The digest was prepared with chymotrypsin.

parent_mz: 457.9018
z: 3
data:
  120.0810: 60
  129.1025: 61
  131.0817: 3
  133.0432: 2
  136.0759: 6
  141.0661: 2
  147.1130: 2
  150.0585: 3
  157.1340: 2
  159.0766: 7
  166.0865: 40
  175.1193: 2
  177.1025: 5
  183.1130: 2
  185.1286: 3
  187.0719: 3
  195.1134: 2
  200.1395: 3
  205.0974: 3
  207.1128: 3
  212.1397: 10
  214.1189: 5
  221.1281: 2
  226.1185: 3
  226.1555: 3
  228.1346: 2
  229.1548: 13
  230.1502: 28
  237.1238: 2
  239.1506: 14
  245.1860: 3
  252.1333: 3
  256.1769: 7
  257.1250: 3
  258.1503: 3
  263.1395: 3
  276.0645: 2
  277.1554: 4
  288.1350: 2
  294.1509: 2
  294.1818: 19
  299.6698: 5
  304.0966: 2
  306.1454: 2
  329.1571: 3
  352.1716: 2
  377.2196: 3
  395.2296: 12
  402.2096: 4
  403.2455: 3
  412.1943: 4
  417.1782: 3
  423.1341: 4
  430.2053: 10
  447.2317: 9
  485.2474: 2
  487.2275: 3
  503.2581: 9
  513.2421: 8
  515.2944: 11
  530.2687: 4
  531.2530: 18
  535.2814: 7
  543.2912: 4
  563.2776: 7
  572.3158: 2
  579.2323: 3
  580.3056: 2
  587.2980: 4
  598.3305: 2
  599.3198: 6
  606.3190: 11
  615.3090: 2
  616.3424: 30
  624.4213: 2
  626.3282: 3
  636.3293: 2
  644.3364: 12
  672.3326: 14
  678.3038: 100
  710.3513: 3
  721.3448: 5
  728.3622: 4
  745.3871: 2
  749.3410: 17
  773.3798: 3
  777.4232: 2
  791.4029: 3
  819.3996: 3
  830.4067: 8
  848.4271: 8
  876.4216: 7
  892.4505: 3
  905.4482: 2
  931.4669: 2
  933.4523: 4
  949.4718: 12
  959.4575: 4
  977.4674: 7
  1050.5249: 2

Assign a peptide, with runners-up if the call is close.
TGDRTIEGFTKF, 0.99

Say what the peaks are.
120.0810 = Imm-F | 131.0817 = a(2) | 141.0661 = b(2)-H2O | 159.0766 = b(2) | 166.0865 = y(1) | 257.1250 = b(5)-H2O(2+) | 263.1395 = y(4)-NH3(2+) | 277.1554 = y(2)-NH3 | 288.1350 = internal-GFT-H2O | 294.1818 = y(2) | 306.1454 = internal-GFT | 329.1571 = internal-GDR | 377.2196 = y(3)-H2O | 395.2296 = y(3) | 402.2096 = a(4) | 412.1943 = b(4)-H2O | 430.2053 = b(4) | 503.2581 = a(5) | 513.2421 = b(5)-H2O | 531.2530 = b(5) | 599.3198 = y(5) | 616.3424 = a(6) | 626.3282 = b(6)-H2O | 644.3364 = b(6) | 710.3513 = y(6)-H2O | 728.3622 = y(6) | 745.3871 = a(7) | 773.3798 = b(7) | 830.4067 = b(8) | 949.4718 = a(9) | 959.4575 = b(9)-H2O | 977.4674 = b(9)